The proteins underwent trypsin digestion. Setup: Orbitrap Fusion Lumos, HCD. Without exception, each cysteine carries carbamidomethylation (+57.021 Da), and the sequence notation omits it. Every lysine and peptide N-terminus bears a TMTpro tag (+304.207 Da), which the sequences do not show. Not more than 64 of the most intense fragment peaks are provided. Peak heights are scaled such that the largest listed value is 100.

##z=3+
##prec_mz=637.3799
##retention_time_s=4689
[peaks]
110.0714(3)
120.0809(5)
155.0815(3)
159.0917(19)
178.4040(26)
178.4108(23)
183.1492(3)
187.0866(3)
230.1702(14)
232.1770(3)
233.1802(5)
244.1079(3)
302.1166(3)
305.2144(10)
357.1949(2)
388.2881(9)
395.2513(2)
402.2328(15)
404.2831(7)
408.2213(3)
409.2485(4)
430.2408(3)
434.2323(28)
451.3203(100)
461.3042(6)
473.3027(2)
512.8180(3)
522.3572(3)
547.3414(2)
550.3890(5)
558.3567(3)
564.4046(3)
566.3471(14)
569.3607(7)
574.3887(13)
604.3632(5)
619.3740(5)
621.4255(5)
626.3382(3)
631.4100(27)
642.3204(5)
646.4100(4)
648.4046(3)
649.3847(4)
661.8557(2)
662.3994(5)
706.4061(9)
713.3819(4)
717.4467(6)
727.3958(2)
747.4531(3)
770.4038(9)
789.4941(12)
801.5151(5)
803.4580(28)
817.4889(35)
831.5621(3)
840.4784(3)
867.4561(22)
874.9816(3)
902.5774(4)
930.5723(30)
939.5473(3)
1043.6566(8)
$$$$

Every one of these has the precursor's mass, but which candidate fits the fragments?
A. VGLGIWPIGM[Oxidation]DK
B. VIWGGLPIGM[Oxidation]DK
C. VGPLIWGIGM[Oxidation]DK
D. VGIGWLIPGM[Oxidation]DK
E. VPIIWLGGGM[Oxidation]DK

D, namely VGIGWLIPGM[Oxidation]DK.

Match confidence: good
Fragment ions: {"int. PG": 155.0815, "Imm-W": 159.0917, "int. GW": 244.1079, "int. PGM[Oxidation]": 302.1166, "whole tag": 305.2144, "y3^2": 357.1949, "y5-CH4SO^2": 402.2328, "b1": 404.2831, "y5^2": 434.2323, "y1": 451.3203, "b2": 461.3042, "y2": 566.3471, "b3": 574.3887, "b4": 631.4100, "y3-CH4SO": 649.3847, "y4-CH4SO": 706.4061, "y3": 713.3819, "y4": 770.4038, "a5": 789.4941, "y5-CH4SO": 803.4580, "b5": 817.4889, "y5": 867.4561, "a6": 902.5774, "b6": 930.5723, "b7": 1043.6566}